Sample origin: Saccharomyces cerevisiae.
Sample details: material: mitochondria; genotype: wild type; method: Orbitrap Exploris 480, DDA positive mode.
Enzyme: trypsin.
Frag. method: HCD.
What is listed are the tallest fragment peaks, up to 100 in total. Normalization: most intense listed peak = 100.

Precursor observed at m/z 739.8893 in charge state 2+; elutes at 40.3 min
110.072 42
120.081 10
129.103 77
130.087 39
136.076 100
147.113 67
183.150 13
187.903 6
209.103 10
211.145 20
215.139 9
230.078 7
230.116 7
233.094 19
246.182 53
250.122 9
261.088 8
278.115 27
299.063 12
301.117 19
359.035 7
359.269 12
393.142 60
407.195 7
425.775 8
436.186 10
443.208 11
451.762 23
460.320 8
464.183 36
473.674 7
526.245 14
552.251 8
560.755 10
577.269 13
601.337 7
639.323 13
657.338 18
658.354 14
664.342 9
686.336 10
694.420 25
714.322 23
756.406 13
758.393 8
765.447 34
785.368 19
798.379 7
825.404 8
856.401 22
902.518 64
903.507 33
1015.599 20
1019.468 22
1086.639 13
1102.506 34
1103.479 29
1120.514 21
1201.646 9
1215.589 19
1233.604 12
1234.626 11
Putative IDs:
1) YNN(deam)AIHAAYTIVK (prob. 99%)
Mods: deamidation on N3
Elemental formula: C68H103N17O20
Calculated mass: 1477.7565 Da
Intensity explained: 81%
Bonds covered: 12 of 12
Protein: Succinate/fumarate mitochondrial transporter (SFC1, P33303)
Position in protein: 155-167
Measured neutral mass: 1477.764 Da
Interpreted peaks: 136.08: imm(Y), 129.10: y1-18, 147.11: y1, 902.52: y8, 393.14: b3, 246.18: y2, 110.07: imm(H), 130.09: y1-17, 464.18: b4, 765.45: y7, 1102.51: b10-18, 1103.48: b10-17, 278.12: b2, 694.42: y6, 714.32: b6, 451.76: y8^2+, 856.40: b8, 1019.47: b9, 1120.51: b10, 1015.60: y9, 301.12: NN(deam)A internal, 785.37: b7, 1215.59: b11-18, 658.35: y12^2+, 1086.64: y10, 577.27: b5, 359.27: y3, 1233.60: b11, 443.21: HAAY internal, 436.19: a4, 560.76: b10^2+, 209.10: HA internal, 250.12: a2, 1201.65: y11, 215.14: TI internal, 552.25: b10-17^2+, 460.32: y4, 261.09: b2-17, 230.08: NN(deam) internal, 601.34: y11^2+, 407.20: AAYT internal